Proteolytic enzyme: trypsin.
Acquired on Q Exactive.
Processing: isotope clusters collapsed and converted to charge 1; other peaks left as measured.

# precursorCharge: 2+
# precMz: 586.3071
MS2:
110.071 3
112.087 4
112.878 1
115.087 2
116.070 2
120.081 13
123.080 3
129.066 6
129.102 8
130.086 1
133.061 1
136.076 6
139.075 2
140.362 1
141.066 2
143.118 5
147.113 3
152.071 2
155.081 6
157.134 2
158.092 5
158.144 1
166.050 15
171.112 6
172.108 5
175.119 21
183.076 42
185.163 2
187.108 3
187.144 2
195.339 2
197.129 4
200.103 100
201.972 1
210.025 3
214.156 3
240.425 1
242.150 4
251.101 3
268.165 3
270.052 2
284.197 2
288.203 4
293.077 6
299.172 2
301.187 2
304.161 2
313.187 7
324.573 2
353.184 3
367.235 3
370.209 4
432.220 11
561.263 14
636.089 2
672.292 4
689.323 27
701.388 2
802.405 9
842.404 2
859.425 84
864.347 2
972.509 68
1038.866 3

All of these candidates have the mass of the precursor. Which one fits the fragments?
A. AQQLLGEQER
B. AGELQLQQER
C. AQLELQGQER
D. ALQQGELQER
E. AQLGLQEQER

Chosen: E (AQLGLQEQER).

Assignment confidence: high, 99%
Fragment matches:
  200.103 b2
  859.425 y7
  972.509 y8
  183.076 b2-NH3
  689.323 y5
  175.119 y1
  561.263 y4
  432.220 y3
  802.405 y6
  313.187 b3
  171.112 int. LG
  172.108 a2
  143.118 int. LG-CO
  158.092 y1-NH3
  370.209 b4
  242.150 int. QL
  672.292 y5-NH3
  112.087 R-NH3 immonium
  214.156 int. QL-CO
  353.184 b4-NH3
  842.404 y7-NH3
  284.197 int. LGL
  299.172 int. QLG
  304.161 y2